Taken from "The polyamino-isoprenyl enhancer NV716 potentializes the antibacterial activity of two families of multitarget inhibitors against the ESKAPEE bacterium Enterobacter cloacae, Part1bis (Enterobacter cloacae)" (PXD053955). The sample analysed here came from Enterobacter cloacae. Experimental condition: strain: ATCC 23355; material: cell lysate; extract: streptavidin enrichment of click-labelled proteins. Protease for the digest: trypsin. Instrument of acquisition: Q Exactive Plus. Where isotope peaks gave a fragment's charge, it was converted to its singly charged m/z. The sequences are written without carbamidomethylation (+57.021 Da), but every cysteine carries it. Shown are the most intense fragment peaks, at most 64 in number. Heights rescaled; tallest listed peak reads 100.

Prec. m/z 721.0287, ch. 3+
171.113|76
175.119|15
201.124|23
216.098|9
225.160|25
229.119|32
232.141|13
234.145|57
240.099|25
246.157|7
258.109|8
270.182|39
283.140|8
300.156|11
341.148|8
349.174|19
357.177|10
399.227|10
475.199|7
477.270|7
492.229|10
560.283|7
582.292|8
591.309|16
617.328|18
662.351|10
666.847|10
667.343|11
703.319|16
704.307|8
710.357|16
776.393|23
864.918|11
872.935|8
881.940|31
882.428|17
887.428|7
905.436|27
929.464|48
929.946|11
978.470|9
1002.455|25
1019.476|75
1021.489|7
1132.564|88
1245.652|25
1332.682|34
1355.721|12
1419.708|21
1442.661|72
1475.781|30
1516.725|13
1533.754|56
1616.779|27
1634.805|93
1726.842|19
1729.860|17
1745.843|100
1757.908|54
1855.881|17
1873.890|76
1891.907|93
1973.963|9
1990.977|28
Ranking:
1) GLVEQTNSSLLNENANKDSK (0.99)
Elemental formula: C88H149N27O36
Error: -0.7 ppm
Share of listed intensity explained: 72%
Backbone bonds with an ion: 17 of 19
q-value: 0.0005
Residues the ladder does not order: G1-L2, S19-K20
Peak labels: [(234.145, "y2"), (349.174, "y3"), (477.270, "y4"), (591.309, "y5"), (662.351, "y6"), (776.393, "y7"), (905.436, "y8"), (1019.476, "y9"), (1132.564, "y10"), (1245.652, "y11"), (1332.682, "y12"), (666.847, "y12 2+"), (1419.708, "y13"), (710.357, "y13 2+"), (1533.754, "y14"), (1634.805, "y15"), (881.940, "y16 2+"), (1891.907, "y17"), (1990.977, "y18"), (171.113, "b2"), (270.182, "b3"), (399.227, "b4"), (887.428, "y8-H2O"), (1002.455, "y9-NH3"), (1516.725, "y14-NH3"), (1616.779, "y15-H2O"), (1745.843, "y16-NH3"), (872.935, "y16-H2O 2+"), (1873.890, "y17-H2O"), (1973.963, "y18-NH3"), (201.124, "internal-SL"), (216.098, "internal-TN"), (229.119, "internal-VE"), (240.099, "internal-EQ-H2O"), (258.109, "internal-EQ"), (357.177, "internal-VEQ"), (667.343, "y12 2+ 13C")]